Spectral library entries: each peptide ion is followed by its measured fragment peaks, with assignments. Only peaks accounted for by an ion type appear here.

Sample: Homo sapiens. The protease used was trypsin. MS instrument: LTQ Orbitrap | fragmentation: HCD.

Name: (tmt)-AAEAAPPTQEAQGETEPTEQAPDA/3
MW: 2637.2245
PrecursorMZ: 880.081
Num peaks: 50
101.071 2 Imm-Q
102.055 2 Imm-E
141.102 2 internal-AP-CO
169.097 2 internal-AP
171.112 4 internal-PT-CO
181.097 6 internal-PT-H2O
185.092 8 internal-PD-CO
187.071 3 y2-H2O
199.108 5 internal-PT
200.102 3 internal-AQ
205.082 5 y2
213.087 22 internal-PD
227.102 3 internal-EP
230.170 3 cleaved tag
231.097 5 internal-ET
240.097 4 internal-QE-H2O
258.108 4 internal-QE
278.149 3 internal-PPT-H2O
284.124 6 y3-H2O
296.160 3 internal-PPT
301.207 2 b1
302.134 54 y3
310.139 8 internal-TEP-H2O
311.133 3 internal-QEA-H2O
315.130 2 internal-QGE
327.165 2 internal-PTQ
328.149 6 internal-TEP
329.146 3 internal-QEA
341.145 2 internal-TQE-H2O
359.155 2 internal-TQE
372.244 3 b2
373.173 7 y4
424.218 8 internal-PPTQ
456.208 15 internal-PTQE
483.219 2 y5-H2O
501.286 12 b3
527.245 12 internal-PTQEA
544.332 2 a4
553.261 15 internal-PPTQE
572.323 32 b4
615.364 8 a5
624.301 8 internal-PPTQEA
643.360 100 b5
740.412 5 b6
828.370 4 y8
920.500 3 b8-H2O
938.513 5 b8
1066.572 4 b9
1195.615 4 b10
1266.651 4 b11
Estimated confidence: almost certain

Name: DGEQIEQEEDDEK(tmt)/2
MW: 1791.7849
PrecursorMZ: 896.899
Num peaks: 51
101.071 14 Imm-Q
102.055 15 Imm-E
145.060 5 a2
173.055 22 b2
187.071 16 internal-GE
214.155 15 internal-QI-CO
225.123 6 internal-IE-H2O
230.170 37 cleaved tag
240.098 37 internal-EQ-H2O
242.150 5 internal-QI
243.133 7 internal-IE
245.077 3 internal-ED
258.108 39 internal-EQ
274.103 7 a3
284.087 29 b3-H2O
297.118 2 internal-GEQ-H2O
302.098 80 b3
315.130 13 internal-GEQ
353.181 3 internal-EQI-H2O
369.139 5 internal-EQE-H2O
371.191 13 internal-EQI
376.275 61 y1
387.151 6 internal-EQE
402.162 6 a4
412.146 23 b4-H2O
413.129 11 b4-NH3
430.156 68 b4
487.308 8 y2-H2O
497.235 3 y6²⁺
505.317 81 y2
515.245 9 a5
525.229 9 b5-H2O
526.214 6 b5-NH3
543.239 21 b5
552.256 3 y7-H2O²⁺
620.344 55 y3
654.269 5 b6-H2O
672.281 6 b6
735.371 51 y4
737.353 2 y10-H2O²⁺
846.400 18 y5-H2O
864.411 66 y5
975.445 14 y6-H2O
993.456 74 y6
1103.503 19 y7-H2O
1104.488 47 y7-NH3
1121.511 39 y7
1232.546 36 y8-H2O
1250.556 100 y8
1346.619 5 y9-NH3
1363.639 27 y9
Estimated confidence: almost certain

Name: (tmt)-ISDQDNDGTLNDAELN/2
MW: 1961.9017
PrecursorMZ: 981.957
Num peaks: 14
101.071 17 Imm-Q
102.054 17 Imm-E
133.060 32 y1
230.169 43 cleaved tag
316.113 27 internal-DAE
343.254 21 b1
545.311 44 b3
788.398 40 b5
902.441 23 b6
1017.467 100 b7
1074.497 26 b8
1157.525 70 b9-H2O
1175.532 95 b9
1288.620 35 b10
Estimated confidence: almost certain

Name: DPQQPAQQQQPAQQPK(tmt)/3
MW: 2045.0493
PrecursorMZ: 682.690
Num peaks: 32
101.071 14 Imm-Q
185.091 3 a2
195.076 2 b2-H2O
213.086 4 b2
230.170 6 cleaved tag
237.168 8 y2²⁺
297.155 21 internal-QPA
323.134 3 b3-H2O
341.146 6 b3
354.177 8 internal-PQQ
376.276 15 y1
385.183 4 internal-QQQ
425.214 17 internal-QQPA
449.272 6 y6²⁺
469.204 20 b4
473.328 100 y2
553.273 8 internal-PAQQQ
583.377 7 y3-H2O
584.360 14 y3-NH3
601.387 9 y3
632.849 4 y9-NH3²⁺
637.291 7 b6
712.417 7 y4-NH3
729.444 11 y4
748.332 3 b7-NH3
765.352 8 b7
800.480 4 y5
880.506 5 y6-NH3
893.410 4 b8
897.534 28 y6
1021.459 6 b9
1149.526 3 b10
Estimated confidence: almost certain

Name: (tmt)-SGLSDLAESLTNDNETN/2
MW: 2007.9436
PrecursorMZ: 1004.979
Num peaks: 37
102.054 3 Imm-E
133.060 18 y1
201.123 5 internal-LS
203.065 4 internal-SD
216.097 14 y2-H2O
217.081 10 y2-NH3
230.077 11 internal-ND
230.169 14 cleaved tag
234.108 20 y2
244.092 15 internal-NE
317.202 9 b1
331.124 4 internal-TND
345.138 4 y3-H2O
359.119 4 internal-DNE
374.223 4 b2
445.168 4 internal-TNDN
459.311 8 a3
473.159 4 internal-NDNE
487.307 21 b3
546.341 3 a4
574.208 13 y5-H2O
574.338 10 b4
689.365 100 b5
774.454 5 a6
802.447 50 b6
873.485 53 b7
974.534 10 a8
1002.528 72 b8
1061.566 4 a9
1071.549 34 b9-H2O
1089.556 49 b9
1174.652 4 a10
1184.635 14 b10-H2O
1202.639 14 b10
1285.675 4 b11-H2O
1303.686 10 b11
1532.757 3 b13
Estimated confidence: almost certain